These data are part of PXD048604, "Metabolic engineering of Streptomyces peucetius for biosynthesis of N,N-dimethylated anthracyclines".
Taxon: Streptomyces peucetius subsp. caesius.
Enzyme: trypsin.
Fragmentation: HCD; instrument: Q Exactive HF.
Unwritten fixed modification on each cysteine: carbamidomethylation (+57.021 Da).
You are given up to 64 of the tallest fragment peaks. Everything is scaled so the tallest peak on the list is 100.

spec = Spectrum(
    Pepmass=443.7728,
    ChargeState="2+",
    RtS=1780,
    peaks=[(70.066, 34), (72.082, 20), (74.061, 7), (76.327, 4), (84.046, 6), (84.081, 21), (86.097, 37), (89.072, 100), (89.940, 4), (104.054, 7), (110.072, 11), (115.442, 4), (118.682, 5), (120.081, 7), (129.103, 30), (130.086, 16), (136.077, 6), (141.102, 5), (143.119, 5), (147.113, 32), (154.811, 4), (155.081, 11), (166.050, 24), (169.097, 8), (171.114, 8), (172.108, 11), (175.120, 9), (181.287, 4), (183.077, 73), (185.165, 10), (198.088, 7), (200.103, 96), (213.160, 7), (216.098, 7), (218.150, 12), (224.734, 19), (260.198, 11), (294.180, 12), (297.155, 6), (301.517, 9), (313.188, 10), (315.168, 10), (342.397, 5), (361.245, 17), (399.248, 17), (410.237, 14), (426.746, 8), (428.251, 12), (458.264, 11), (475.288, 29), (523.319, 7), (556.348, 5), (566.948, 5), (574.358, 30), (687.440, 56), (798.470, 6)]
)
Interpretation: AQLVNTLK
P(correct): 0.99
Other possibilities: nothing close
Elemental formula: C39H71N11O12
Calculated mass: 885.5284 Da
Precursor mass error: +3.0 ppm
Protein's organism: Streptomyces peucetius
Measured neutral mass: 885.531 Da
Fragment matches:
200.10,b2
183.08,b2-17
687.44,y6
86.10,immonium L/I
147.11,y1
129.10,y1-18
574.36,y5
475.29,y4
84.08,immonium K-17
72.08,immonium V
399.25,y7-18^2
361.25,y3
130.09,y1-17
428.25,internal LVNT
172.11,a2
458.26,y4-17
260.20,y2
313.19,b3
315.17,internal VNT
185.17,internal LV-28
216.10,internal NT
213.16,internal LV
74.06,immonium T
198.09,internal NT-18
297.16,internal VNT-18
84.05,immonium Q-17
798.47,y7-17
556.35,y5-18